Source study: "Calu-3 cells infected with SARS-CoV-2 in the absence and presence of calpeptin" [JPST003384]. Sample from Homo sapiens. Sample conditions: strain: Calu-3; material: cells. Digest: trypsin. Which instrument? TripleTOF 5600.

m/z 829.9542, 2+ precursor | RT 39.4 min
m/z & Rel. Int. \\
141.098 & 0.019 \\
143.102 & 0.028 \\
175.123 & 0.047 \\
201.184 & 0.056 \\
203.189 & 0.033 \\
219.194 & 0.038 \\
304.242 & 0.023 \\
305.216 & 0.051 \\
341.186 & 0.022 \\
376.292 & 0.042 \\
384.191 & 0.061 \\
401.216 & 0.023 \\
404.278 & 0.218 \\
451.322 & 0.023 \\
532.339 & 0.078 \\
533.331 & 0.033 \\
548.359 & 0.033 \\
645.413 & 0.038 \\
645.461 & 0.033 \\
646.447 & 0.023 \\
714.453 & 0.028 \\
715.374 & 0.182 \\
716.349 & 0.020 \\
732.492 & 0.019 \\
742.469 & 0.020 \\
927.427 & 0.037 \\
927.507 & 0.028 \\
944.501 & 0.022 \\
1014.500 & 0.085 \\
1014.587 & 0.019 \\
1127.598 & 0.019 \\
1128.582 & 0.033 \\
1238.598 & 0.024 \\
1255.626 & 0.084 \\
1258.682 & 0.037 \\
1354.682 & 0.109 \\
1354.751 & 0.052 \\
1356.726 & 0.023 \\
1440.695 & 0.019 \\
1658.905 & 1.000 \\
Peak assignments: 401.216 y3 +PER, 715.374 y7, 1014.500 y10 +SPD, 1255.626 y12 +QI, 404.278 b1 +(itraq8)-V, 532.339 b2 +Q, 645.413 b3 +I, 1258.682 b10, 384.191 y3-NH3, 1238.598 y12-NH3, 714.453 b4-H2O, 927.507 b6-NH3, 1127.598 b9-H2O, 1128.582 b9-NH3, 376.292 a1, 1658.905 p
Best hit: (itraq8)-VQISPDSGGLPER
Chance of being right: 90%
Could also be: none
Precursor mass error: -0.2 ppm
Intensity explained: 71%
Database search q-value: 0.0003
Organism: Homo sapiens
Measured neutral mass: 1657.894 Da